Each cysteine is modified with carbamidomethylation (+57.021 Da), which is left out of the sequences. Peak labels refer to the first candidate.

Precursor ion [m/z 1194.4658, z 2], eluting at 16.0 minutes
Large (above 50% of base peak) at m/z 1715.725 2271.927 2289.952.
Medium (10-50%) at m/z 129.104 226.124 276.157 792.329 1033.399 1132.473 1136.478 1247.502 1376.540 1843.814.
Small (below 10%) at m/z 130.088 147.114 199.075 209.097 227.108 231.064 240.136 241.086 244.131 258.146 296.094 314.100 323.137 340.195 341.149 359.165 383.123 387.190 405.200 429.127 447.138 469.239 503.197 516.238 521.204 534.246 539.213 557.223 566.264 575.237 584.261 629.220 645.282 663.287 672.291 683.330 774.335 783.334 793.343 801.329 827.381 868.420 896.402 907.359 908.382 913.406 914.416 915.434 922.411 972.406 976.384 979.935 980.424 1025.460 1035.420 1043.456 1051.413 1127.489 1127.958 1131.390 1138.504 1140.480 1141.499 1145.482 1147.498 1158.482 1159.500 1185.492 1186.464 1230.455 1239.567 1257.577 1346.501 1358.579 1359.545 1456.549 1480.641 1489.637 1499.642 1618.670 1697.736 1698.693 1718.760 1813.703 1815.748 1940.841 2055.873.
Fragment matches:
- y_1-H2O, 129.104
- y_1-NH3, 130.088
- y_1, 147.114
- b_2-H2O, 199.075
- internal DD, 231.064
- internal DK, 244.131
- y_2-H2O, 258.146
- y_2, 276.157
- b_3-H2O, 314.100
- y_3-H2O, 387.190
- y_3, 405.200
- b_4-H2O, 429.127
- b_4, 447.138
- y_4-H2O, 516.238
- y_4, 534.246
- b_5-H2O, 557.223
- b_5, 575.237
- internal PEIED, 584.261
- y_5-H2O, 645.282
- y_5, 663.287
- b_6, 672.291
- internal PEIEDV, 683.330
- y_6-H2O, 774.335
- b_7-H2O, 783.334
- y_6, 792.329
- b_7, 801.329
- b_8-H2O, 896.402
- y_7, 907.359
- b_8, 914.416
- y_16-H3PO4^2, 922.411
- y_8-H3PO4, 976.384
- y_17-H3PO4^2, 979.935
- b_9-H2O, 1025.460
- y_9-H3PO4, 1033.399
- b_9, 1043.456
- y_9, 1131.390
- y_10-H3PO4, 1132.473
- b_10-H2O, 1140.480
- parent-H3PO4^2, 1145.482
- b_10, 1158.482
- y_10, 1230.455
- b_11-H2O, 1239.567
- y_11-H3PO4, 1247.502
- b_11, 1257.577
- y_12-H3PO4, 1376.540
- y_13-H3PO4, 1489.637
- y_14-H3PO4, 1618.670
- y_15-H3PO4, 1715.725
- y_15, 1813.703
- y_16-H3PO4, 1843.814
Best match: ESDDKPEIEDVGS[Phospho]DEEEEEK, secure
Chemical formula: C92H143N22O50P; Calculated mass: 2386.9061 Da; Mass error: +4.6 ppm; Explained intensity: 55%; Cleavages seen: 15 of 19; Precursor neutral mass: 2386.917 Da; Residues the ladder does not order: E1-D4, G12-S13

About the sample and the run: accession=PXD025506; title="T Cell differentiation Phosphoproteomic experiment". Sampled organism(s): Mus musculus. Sample conditions: strain: D10.G4.1 T cell line; material: CD4+ T cells; time: 10 min; medium: RPMI 1640 with 10% fetal bovine serum and IL-2; extract: Fe-NTA phosphopeptide enrichment of tryptic digest. The digesting enzyme was trypsin. Mass spectrometer used: Q Exactive HF.